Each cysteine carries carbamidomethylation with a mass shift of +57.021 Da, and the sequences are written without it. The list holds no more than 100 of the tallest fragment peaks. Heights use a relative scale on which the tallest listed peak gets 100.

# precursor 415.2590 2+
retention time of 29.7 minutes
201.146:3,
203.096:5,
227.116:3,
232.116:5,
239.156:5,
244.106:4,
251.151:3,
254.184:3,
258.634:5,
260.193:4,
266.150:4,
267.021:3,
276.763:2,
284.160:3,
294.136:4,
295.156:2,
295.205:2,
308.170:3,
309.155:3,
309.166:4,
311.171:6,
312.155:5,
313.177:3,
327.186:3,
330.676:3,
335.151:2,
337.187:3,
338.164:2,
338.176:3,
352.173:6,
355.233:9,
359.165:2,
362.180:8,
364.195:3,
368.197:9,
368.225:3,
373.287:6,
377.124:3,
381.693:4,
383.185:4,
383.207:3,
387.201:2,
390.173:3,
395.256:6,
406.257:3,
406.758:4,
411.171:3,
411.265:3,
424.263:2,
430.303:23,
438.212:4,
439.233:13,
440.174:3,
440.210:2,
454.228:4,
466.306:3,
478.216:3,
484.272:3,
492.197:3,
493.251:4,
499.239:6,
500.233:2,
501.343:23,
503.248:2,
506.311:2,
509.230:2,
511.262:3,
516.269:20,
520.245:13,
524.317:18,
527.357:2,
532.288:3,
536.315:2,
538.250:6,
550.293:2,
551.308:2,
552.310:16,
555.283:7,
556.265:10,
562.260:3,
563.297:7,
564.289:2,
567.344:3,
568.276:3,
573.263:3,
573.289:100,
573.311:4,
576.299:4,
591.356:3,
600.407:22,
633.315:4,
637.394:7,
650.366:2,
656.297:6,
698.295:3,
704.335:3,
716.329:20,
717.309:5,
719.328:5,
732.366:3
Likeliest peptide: QTVAGLLK (confidence 0.99)
Calculated mass: 828.5069 Da
Mass error: -4.2 ppm
Intensity explained: 23%
Bonds covered: 5 of 7
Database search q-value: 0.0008
Protein: Multicopper oxidase PcoA (CCNA_01015, A0A0H3C598)
Neutral mass: 828.503 Da
Order taken from the database: Q1-T2, L7-K8
Ion assignments: {"y2": 260.193, "y3": 373.287, "y4": 430.303, "y5": 501.343, "y6": 600.407, "b3-H2O": 311.171, "b3-NH3": 312.155, "b4-NH3": 383.185, "b5-H2O": 439.233, "b5-NH3": 440.210, "b6-H2O": 552.310, "prec-H2O^2+": 406.257, "internal AGLL": 355.233}

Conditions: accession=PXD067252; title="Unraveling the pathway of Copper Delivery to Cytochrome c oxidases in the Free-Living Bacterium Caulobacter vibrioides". Organism of origin: Caulobacter vibrioides NA1000. Experimental condition: strain: NA1000; material: whole cells. Digestion: trypsin. The mass spectrometer used for acquisition was timsTOF Pro.